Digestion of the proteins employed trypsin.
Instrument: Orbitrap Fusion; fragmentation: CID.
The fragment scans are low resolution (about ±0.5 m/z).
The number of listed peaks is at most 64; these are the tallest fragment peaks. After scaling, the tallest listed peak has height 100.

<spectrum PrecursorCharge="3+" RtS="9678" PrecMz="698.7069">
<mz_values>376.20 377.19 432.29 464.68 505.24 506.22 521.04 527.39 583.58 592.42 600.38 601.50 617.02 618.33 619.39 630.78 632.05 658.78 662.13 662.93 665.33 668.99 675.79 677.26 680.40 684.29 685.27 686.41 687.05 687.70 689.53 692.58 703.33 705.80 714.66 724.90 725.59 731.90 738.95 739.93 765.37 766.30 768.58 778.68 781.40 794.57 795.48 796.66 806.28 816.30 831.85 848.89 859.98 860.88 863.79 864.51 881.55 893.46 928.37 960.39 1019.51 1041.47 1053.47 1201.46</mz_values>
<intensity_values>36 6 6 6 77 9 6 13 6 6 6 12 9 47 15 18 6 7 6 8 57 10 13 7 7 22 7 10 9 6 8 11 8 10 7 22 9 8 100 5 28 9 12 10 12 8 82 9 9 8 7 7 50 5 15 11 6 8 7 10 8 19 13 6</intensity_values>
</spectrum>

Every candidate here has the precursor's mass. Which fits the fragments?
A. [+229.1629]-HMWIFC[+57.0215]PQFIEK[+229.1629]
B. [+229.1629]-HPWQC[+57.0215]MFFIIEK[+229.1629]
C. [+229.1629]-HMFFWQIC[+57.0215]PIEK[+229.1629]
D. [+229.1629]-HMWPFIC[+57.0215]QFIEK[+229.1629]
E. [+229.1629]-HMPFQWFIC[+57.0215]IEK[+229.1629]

D = [+229.1629]-HMWPFIC[+57.0215]QFIEK[+229.1629].

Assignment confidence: confident
Peak identities: 376.20 -> y1+; 377.19 -> y1+ M+1; 464.68 -> b5++; 505.24 -> y2+; 506.22 -> y2+ M+1; 527.39 -> y6++; 592.42 -> b7-H2O++; 600.38 -> y3-H2O+; 601.50 -> b7++; 618.33 -> y3+; 619.39 -> y3+ M+1; 665.33 -> b8++; 684.29 -> b3+; 685.27 -> b3+ M+1; 705.80 -> y9++; 738.95 -> b9++; 765.37 -> y4+; 766.30 -> y4+ M+1; 781.40 -> b4+; 795.48 -> b10++; 859.98 -> b11++; 864.51 -> y11++; 893.46 -> y5+; 928.37 -> b5+; 1041.47 -> b6+; 1053.47 -> y6+; 1201.46 -> b7+